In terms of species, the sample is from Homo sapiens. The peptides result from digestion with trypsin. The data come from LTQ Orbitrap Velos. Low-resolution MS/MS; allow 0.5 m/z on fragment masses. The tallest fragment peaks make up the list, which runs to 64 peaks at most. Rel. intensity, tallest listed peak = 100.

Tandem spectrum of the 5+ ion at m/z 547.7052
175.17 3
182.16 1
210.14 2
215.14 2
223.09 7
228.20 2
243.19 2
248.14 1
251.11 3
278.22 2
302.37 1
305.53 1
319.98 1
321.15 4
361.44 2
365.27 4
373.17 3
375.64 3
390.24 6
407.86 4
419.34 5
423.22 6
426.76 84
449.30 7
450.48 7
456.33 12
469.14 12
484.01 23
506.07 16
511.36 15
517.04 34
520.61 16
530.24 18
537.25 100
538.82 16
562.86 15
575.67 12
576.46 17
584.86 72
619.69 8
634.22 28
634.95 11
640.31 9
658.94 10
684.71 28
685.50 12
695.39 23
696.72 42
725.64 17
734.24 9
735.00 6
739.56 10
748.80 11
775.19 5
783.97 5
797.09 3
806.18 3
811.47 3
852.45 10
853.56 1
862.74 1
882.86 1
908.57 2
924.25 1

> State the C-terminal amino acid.
Lysine, symbol K.

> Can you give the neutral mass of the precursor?
2733.490 Da, where the mass equals 5 times (m/z − 1.00728).

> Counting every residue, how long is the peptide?
Length: 23 residues.

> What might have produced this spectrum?
K(+4.03)HFGEFFNLNQTVQSTIEDIK(+4.03)VK(+4.03) [0.99]

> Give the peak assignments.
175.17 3 none
182.16 1 none
210.14 2 none
215.14 2 none
223.09 7 none
228.20 2 none
243.19 2 none
248.14 1 none
251.11 3 none
278.22 2 none
302.37 1 none
305.53 1 none
319.98 1 none
321.15 4 none
361.44 2 none
365.27 4 y3-NH3
373.17 3 none
375.64 3 none
390.24 6 none
407.86 4 none
419.34 5 none
423.22 6 none
426.76 84 y7^2+
449.30 7 b7^2+
450.48 7 none
456.33 12 b4-H2O or b11^3+
469.14 12 none
484.01 23 none
506.07 16 none
511.36 15 none
517.04 34 none
520.61 16 none
530.24 18 none
537.25 100 none
538.82 16 none
562.86 15 b9^2+
575.67 12 y15^3+
576.46 17 none
584.86 72 y10^2+
619.69 8 b10^2+
634.22 28 y11^2+
634.95 11 none
640.31 9 none
658.94 10 none
684.71 28 y12^2+
685.50 12 none
695.39 23 none
696.72 42 none
725.64 17 b12-H2O^2+
734.24 9 b12^2+
735.00 6 none
739.56 10 y6
748.80 11 none
775.19 5 none
783.97 5 b13^2+
797.09 3 y14-H2O^2+
806.18 3 y14^2+
811.47 3 none
852.45 10 y7
853.56 1 y7 13C
862.74 1 none
882.86 1 none
908.57 2 none
924.25 1 none

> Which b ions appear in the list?
b7, b9, b10, b12 and b13.